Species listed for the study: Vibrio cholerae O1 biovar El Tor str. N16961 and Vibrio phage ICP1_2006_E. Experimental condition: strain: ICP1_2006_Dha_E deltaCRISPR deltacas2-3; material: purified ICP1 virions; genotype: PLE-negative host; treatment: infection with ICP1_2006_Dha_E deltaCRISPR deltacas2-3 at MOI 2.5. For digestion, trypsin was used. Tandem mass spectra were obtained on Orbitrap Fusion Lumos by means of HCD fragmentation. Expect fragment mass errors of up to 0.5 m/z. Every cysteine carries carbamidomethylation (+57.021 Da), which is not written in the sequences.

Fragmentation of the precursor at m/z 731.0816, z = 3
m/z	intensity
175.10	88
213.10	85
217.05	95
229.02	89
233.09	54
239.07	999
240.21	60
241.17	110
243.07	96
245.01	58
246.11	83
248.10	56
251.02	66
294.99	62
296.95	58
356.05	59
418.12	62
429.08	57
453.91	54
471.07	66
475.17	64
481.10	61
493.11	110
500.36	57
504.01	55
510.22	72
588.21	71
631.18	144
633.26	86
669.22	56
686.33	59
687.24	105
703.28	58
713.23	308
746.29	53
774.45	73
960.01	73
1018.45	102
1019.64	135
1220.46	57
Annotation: 175.10 is y1 +R, 475.17 is y4 +ATK, 588.21 is y5 +L, 687.24 is y6 +V, 774.45 is y7 +S, 1018.45 is y9 +PF, 471.07 is b5, 686.33 is b7 +NT, 213.10 is b2-NH3
Assignment: KTGAINTTTAVN(deam)PFSVLATKR
Posterior probability: 25%
Could also be: KTGAIN(deam)TTTAVNPFSVLATKR, probability 10%
Measured neutral mass: 2190.223 Da